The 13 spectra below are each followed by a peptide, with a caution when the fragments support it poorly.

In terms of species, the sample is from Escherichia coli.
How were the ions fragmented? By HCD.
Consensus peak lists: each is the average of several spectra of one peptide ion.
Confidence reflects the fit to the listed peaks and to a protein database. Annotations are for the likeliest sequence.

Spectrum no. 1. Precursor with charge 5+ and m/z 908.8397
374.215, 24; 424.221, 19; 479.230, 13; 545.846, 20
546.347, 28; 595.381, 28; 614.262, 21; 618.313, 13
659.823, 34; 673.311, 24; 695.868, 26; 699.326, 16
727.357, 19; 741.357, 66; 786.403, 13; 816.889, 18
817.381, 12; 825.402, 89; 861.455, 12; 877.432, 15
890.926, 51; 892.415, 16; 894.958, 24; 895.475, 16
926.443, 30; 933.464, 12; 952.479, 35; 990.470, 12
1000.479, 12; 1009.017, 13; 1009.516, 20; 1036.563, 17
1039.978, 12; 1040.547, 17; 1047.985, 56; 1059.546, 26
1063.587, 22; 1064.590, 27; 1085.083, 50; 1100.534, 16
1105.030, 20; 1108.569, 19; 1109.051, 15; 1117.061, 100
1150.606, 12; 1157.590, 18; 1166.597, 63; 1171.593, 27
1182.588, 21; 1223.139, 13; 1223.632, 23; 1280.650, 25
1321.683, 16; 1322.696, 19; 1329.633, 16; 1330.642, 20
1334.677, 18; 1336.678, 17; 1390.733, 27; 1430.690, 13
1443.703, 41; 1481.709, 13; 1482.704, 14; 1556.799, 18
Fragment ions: 1117.061: y21(2+), 825.402: b15(2+), 741.357: b13(2+), 1166.597: y22(2+), 890.926: b16(2+), 952.479: y18(2+), 659.823: b12(2+), 926.443: b17(2+), 1059.546: y20(2+), 1280.650: y24(2+), 673.311: y7, 894.958: y17(2+), 1223.632: y23(2+) M+1, 1105.030: b20(2+), 1009.516: y19(2+) M+1, 1157.590: y22-H2O(2+), 816.889: b15-NH3(2+), 1336.678: y25-NH3(2+), 699.326: b19(3+), 895.475: y17(2+) M+1, 877.432: b8, 1482.704: b13 M+1, 786.403: y8, 479.230: y5, 1223.139: y23(2+), 1481.709: b13, 1009.017: y19(2+), 933.464: y9, 1039.978: b19-NH3(2+), 817.381: b15-NH3(2+) M+1
Possible identities:
* NHGLSPRDPVMNYPAMAQ[Deamidated]DLVDTLDAQQIDKATFIGHSMGGK, 0.90
Bonds covered: 18 of 41 | Order not shown by the fragments: N1-D8, P9-N12, P14-A15, A26-T33, G36-H37, S38-K42

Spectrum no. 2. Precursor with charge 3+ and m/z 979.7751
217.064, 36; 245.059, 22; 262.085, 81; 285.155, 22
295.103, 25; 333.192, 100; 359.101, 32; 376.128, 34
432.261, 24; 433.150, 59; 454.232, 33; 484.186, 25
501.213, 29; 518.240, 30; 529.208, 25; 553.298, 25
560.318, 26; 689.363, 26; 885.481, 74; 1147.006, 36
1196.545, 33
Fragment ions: 333.192: y2, 262.085: b2, 885.481: y7, 433.150: b4, 1147.006: y19(2+), 376.128: b3, 454.232: internal PVEQ, 1196.545: y20(2+), 359.101: b3-NH3, 560.318: y4, 689.363: y5, 553.298: internal PVEQV, 529.208: b5-NH3, 432.261: y3, 285.155: internal NGL, 245.059: b2-NH3
Possible identities:
* M[Oxidation]NNGLVDASDFDDERNGWPVEQVWK, 0.90
Bonds covered: 10 of 24 | Order not shown by the fragments: M1-N2, D7-W18, P19-V20, W24-K25

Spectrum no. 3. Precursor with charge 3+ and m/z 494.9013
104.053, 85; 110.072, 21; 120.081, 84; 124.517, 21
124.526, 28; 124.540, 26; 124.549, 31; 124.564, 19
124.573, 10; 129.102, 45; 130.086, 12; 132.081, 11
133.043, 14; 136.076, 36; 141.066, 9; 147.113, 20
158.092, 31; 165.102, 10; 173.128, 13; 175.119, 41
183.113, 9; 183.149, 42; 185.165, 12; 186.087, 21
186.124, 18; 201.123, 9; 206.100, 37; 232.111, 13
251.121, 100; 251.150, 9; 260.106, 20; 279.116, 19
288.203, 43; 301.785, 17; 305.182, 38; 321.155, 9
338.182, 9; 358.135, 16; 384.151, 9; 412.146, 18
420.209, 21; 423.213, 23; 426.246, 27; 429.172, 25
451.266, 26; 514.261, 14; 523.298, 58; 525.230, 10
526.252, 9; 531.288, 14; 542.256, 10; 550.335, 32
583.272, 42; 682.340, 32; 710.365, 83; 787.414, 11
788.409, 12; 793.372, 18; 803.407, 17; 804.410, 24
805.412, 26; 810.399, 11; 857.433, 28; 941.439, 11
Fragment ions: 104.053: immonium M, 129.102: y1-H2O, 583.272: y5, 305.182: y3, 136.076: immonium Y, 682.340: y6, 158.092: a2, 429.172: b5, 186.087: b2, 420.209: y4, 147.113: y1, 793.372: y7-NH3, 412.146: b5-NH3, 358.135: b4, 514.261: a6, 130.086: y1-NH3, 810.399: y7, 941.439: y8, 542.256: b6, 525.230: b6-NH3
Possible identities:
* NAGDAIMQVYDGTK, 0.99
Bonds covered: 10 of 13 | Order not shown by the fragments: N1-A2, G3-D4, G12-T13

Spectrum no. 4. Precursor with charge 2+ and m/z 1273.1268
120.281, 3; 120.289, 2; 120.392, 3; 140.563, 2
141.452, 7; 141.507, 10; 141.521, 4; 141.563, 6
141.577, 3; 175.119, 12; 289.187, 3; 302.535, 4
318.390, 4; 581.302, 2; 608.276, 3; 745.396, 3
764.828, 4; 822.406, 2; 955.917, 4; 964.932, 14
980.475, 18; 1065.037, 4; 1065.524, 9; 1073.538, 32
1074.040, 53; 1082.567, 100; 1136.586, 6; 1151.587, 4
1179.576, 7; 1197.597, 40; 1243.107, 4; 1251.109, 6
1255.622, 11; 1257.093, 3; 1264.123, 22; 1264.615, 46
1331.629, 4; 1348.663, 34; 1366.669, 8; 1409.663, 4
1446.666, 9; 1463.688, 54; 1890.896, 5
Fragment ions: 1082.567: y10, 1463.688: b14, 1074.040: y20(2+) M+1, 1264.615: precursor-NH3(2+), 1197.597: y11, 1348.663: b13, 1073.538: y20(2+), 1264.123: precursor-H2O(2+), 980.475: b10, 175.119: y1, 1446.666: b14-NH3, 1065.524: y10-NH3, 1179.576: y11-H2O, 1136.586: b11, 1409.663: y13, 1331.629: b13-NH3, 1065.037: y20-NH3(2+), 608.276: b6, 581.302: y5, 822.406: b8
Possible identities:
* NIGDAHTIGTRPDN[Deamidated]GMLSLGVSYR, 0.90
Bonds covered: 9 of 23 | Order not shown by the fragments: N1-D4, A5-H6, T7-I8, G9-T10, P12-D13, G15-L19, G20-Y23

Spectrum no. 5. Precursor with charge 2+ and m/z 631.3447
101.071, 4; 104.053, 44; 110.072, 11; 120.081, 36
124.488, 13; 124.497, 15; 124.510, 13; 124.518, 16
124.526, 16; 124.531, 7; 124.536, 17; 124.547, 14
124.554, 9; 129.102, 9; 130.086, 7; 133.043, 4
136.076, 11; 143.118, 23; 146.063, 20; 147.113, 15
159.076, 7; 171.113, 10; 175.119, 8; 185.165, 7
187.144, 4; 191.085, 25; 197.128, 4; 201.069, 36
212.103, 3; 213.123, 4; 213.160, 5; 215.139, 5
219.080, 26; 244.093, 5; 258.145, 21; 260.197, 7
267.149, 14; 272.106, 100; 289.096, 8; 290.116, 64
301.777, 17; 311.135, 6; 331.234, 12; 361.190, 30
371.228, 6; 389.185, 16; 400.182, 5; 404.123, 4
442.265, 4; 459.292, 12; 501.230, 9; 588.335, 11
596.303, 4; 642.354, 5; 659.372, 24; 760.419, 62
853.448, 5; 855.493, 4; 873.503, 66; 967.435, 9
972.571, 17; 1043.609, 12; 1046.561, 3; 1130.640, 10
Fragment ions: 272.106: b3-H2O, 873.503: y8, 290.116: b3, 760.419: y7, 104.053: immonium M, 201.069: b2-H2O, 361.190: a4, 219.080: b2, 191.085: a2, 659.372: y6, 143.118: internal AV-CO, 258.145: internal SAV, 972.571: y9, 389.185: b4, 147.113: y1, 1043.609: y10, 459.292: y4, 331.234: y3, 588.335: y5, 171.113: internal AV, 1130.640: y11, 129.102: y1-H2O, 260.197: y2, 185.165: internal VL-CO, 159.076: internal SA, 130.086: y1-NH3, 371.228: internal SAVL, 215.139: internal LT, 400.182: internal AEQA, 213.160: internal VL, 187.144: internal LT-CO, 855.493: y8-H2O, 197.128: internal LT-H2O, 101.071: immonium Q, 442.265: y4-NH3
Possible identities:
* MSAVLTAEQALK, 0.99
Bonds covered: 11 of 11 | Order not shown by the fragments: none

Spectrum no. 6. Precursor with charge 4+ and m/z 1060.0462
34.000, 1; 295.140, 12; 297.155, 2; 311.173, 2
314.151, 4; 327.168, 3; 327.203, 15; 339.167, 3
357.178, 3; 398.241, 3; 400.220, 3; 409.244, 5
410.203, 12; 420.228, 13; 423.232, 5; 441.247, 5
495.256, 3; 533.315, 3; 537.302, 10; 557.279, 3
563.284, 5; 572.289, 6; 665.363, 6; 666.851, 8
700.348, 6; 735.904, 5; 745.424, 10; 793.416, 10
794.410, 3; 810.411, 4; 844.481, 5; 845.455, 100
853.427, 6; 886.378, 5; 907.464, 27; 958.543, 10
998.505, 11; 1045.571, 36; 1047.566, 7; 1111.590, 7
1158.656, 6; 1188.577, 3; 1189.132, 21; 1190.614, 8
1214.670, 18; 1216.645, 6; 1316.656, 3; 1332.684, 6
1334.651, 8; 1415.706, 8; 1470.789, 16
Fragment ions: 845.455: y8, 1045.571: y10, 1470.789: y14, 327.203: b3, 420.228: y4, 998.505: b9, 793.416: y15(2+), 537.302: internal PPTIQ, 958.543: y9, 1415.706: b13-NH3, 1111.590: b10, 572.289: b5, 700.348: b6, 665.363: internal PPTIQQ, 853.427: b8-NH3, 1158.656: y11, 441.247: b4, 423.232: y8(2+), 735.904: y14(2+), 409.244: internal PPTI, 314.151: internal QQG, 400.220: internal QLTG, 327.168: internal PATG, 557.279: internal PNTLM, 533.315: y5, 357.178: internal TGTP
Possible identities:
* NLVNMQGLQLTGYPATGTPPTIQQGAN[Deamidated]PTNISIPNTLMAAK, 0.90
Bonds covered: 14 of 40 | Order not shown by the fragments: N1-V3, G7-Q9, T11-A26, P28-N30, P34-T36, M38-K41

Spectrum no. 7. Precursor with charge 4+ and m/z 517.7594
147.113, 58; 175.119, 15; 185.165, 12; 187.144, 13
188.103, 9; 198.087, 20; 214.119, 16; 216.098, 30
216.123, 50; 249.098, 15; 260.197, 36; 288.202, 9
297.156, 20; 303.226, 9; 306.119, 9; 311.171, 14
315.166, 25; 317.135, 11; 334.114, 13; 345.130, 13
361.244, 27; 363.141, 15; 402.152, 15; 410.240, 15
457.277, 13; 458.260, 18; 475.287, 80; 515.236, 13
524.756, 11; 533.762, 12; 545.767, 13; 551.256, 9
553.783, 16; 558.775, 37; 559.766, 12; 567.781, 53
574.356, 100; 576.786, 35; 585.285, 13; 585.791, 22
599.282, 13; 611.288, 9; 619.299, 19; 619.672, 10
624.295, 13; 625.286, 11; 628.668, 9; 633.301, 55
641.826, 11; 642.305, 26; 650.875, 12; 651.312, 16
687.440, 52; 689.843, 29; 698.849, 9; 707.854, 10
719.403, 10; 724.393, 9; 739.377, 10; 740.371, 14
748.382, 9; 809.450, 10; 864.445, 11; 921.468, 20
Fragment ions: 574.356: y5, 475.287: y4, 147.113: y1, 687.440: y6, 260.197: y2, 576.786: b11-H3PO4(2+), 216.098: a2, 361.244: y3, 642.305: b12-H3PO4(2+), 315.166: internal VNT, 297.156: internal VNT-H2O, 458.260: y4-NH3, 363.141: b3-H2O, 457.277: y4-H2O, 698.849: b13-H3PO4(2+), 551.256: b5, 748.382: b14-H3PO4(2+)
Possible identities:
* NEHGLHARPGT[Phospho]MLVNTIK, 0.90
Bonds covered: 7 of 17 | Order not shown by the fragments: N1-L5, H6-M12

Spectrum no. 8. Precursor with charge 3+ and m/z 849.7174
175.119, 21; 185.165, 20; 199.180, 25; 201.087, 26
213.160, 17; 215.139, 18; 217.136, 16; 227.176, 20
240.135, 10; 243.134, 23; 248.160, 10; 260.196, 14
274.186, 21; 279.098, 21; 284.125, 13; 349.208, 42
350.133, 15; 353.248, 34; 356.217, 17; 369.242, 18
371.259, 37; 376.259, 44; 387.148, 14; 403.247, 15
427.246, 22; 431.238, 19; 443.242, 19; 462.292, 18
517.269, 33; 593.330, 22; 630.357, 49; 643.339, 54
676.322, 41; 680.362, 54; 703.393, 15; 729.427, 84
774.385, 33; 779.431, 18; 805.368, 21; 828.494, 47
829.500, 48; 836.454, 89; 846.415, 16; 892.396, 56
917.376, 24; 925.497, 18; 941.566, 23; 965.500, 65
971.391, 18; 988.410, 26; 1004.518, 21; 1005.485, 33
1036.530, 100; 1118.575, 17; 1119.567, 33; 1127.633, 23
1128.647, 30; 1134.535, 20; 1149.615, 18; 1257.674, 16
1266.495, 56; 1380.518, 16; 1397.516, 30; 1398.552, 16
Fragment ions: 1036.530: y10, 836.454: y8, 965.500: y9, 680.362: y6, 349.208: y3, 593.330: y5, 431.238: internal VSMI, 462.292: y4, 1149.615: y11, 971.391: b9-H2O, 779.431: y7, 1380.518: b12-H2O, 350.133: internal AYD, 248.160: y2
Possible identities:
* N[Deamidated]SQTGN[Deamidated]WQAYDMIAEGVSMITTK, 0.90
Bonds covered: 10 of 22 | Order not shown by the fragments: N1-M12, T22-K23

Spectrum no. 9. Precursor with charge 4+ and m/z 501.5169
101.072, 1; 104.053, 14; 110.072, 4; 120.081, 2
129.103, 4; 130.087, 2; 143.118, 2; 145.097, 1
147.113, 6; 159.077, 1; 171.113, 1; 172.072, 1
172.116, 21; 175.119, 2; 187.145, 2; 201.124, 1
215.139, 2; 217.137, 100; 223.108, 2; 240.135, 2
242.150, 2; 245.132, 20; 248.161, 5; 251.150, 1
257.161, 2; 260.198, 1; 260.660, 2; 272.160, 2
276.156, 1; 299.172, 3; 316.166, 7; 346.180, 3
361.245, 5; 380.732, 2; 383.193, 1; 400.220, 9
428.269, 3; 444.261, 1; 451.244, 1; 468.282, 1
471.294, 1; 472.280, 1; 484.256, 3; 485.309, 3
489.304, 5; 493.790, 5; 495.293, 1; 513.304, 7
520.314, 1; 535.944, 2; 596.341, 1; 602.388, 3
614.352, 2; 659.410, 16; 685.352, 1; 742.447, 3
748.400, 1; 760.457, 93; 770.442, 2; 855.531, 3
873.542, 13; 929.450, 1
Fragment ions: 147.113: y1, 110.072: immonium H, 129.103: y1-H2O, 484.256: y8-NH3(2+), 130.087: y1-NH3, 535.944: y13(3+), 257.161: a3, 260.660: y4(2+), 520.314: y4, 260.198: y2, 172.072: b2, 748.400: y6, 101.072: immonium Q, 685.352: b12(2+)
Possible identities:
* NGIIHQLNEHVNNPYIK, 0.90
Bonds covered: 7 of 16 | Order not shown by the fragments: N1-G2, H5-V11, P14-Y15

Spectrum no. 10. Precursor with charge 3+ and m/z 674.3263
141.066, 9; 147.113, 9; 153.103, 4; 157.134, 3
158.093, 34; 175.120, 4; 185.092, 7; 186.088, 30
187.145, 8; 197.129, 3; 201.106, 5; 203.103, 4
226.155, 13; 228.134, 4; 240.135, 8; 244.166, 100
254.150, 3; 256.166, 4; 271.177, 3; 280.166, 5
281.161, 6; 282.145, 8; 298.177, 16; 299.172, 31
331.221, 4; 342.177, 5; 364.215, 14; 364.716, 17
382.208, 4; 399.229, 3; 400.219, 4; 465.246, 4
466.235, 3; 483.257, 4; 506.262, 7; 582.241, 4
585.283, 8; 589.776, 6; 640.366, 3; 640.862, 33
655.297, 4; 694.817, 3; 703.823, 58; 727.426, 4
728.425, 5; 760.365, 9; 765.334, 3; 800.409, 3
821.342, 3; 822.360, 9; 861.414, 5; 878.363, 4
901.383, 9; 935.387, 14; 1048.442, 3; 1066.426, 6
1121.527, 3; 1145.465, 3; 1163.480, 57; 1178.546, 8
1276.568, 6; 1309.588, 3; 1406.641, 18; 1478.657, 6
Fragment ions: 703.823: y15(2+), 1406.641: y15, 760.365: y16(2+), 822.360: y8, 282.145: y5(2+), 1178.546: y13, 589.776: y13(2+), 861.414: y18(2+), 655.297: y14(2+), 1309.588: y14, 1121.527: y12, 694.817: y15-H2O(2+)
Possible identities:
* N[Deamidated]ALTTLPMGGGKGGSDFDPKG, 0.90
Bonds covered: 8 of 20 | Order not shown by the fragments: N1-L3, G10-G13, G14-D16, F17-G21

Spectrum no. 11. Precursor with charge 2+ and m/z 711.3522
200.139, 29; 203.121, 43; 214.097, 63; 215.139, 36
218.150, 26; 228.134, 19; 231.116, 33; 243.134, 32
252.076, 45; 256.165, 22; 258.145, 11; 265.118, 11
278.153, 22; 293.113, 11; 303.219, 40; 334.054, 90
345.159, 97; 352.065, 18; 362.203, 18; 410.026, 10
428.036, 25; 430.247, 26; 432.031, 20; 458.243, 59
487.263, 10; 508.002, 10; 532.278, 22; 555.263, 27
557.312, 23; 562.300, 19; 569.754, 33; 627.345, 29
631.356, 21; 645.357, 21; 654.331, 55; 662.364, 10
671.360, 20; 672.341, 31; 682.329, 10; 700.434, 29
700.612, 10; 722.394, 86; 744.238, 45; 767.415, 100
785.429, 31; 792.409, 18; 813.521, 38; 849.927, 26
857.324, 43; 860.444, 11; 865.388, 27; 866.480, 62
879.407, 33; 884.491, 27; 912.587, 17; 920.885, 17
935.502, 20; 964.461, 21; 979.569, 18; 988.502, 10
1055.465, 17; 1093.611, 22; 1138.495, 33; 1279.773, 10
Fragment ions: 767.415: y7-H3PO4, 345.159: b3, 866.480: y8-H3PO4, 458.243: b4, 654.331: y6-H3PO4, 203.121: a2, 231.116: b2, 555.263: y5-H3PO4, 865.388: y7, 430.247: a4, 557.312: b5, 1093.611: y10-H3PO4, 964.461: y8, 979.569: y9-H3PO4, 662.364: precursor-H3PO4(2+)
Possible identities:
* MVNLVIVS[Phospho]HSSR, 0.75
* MVNLVIVSHS[Phospho]SR, 0.15
* MVNLVIVSHSS[Phospho]R, 0.05
These differ only in where the modification sits.

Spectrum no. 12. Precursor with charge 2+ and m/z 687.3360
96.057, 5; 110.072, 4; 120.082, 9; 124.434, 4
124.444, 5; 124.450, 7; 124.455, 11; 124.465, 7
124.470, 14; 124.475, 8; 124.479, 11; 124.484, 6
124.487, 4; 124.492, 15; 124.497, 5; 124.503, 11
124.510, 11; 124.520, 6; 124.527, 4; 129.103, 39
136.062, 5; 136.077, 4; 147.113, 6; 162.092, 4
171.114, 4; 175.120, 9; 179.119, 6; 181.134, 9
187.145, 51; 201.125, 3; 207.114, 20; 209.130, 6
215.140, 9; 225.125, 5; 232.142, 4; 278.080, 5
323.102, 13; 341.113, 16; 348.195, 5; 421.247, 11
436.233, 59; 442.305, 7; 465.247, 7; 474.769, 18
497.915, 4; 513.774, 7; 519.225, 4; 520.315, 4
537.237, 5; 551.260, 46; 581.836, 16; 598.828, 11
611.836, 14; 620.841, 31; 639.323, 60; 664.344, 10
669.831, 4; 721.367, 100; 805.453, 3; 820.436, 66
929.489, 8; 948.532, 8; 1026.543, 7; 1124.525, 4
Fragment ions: 721.367: y7, 820.436: y8, 436.233: y4, 551.260: y5, 474.769: y9(2+), 664.344: y6, 120.082: immonium F, 175.120: y1, 948.532: y9, 1124.525: b10-H2O, 232.142: y2
Possible identities:
* MT[Phospho]IKVGIN[Deamidated]GFGR, 0.99
Bonds covered: 8 of 11 | Order not shown by the fragments: M1-I3, G9-F10

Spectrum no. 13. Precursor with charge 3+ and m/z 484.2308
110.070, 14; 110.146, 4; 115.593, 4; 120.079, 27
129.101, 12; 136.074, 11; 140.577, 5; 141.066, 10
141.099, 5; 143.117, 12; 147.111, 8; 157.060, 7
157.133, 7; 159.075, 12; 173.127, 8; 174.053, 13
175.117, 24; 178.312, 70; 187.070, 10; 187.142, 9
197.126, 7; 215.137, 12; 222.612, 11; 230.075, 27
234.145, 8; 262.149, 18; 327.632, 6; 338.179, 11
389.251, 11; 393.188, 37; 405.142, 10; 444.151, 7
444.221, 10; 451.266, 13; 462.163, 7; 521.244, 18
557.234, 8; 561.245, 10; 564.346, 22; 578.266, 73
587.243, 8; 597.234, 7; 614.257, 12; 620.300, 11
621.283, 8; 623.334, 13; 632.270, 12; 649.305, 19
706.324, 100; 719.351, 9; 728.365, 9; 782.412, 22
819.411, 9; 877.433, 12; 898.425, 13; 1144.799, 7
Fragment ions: 706.324: y7, 578.266: y5, 393.188: y3, 230.075: b2, 175.117: y1, 649.305: y6, 262.149: y2, 521.244: y4, 614.257: b6-H2O, 632.270: b6, 215.137: internal TI, 561.245: y5-NH3, 819.411: y8, 187.142: internal TI-CO, 557.234: b5-H2O, 462.163: b4, 197.126: internal TI-H2O, 444.151: b4-H2O
Possible identities:
* N[Deamidated]NMTIGIGAGQMSR, 0.65
* NN[Deamidated]MTIGIGAGQMSR, 0.35
These differ only in where the modification sits.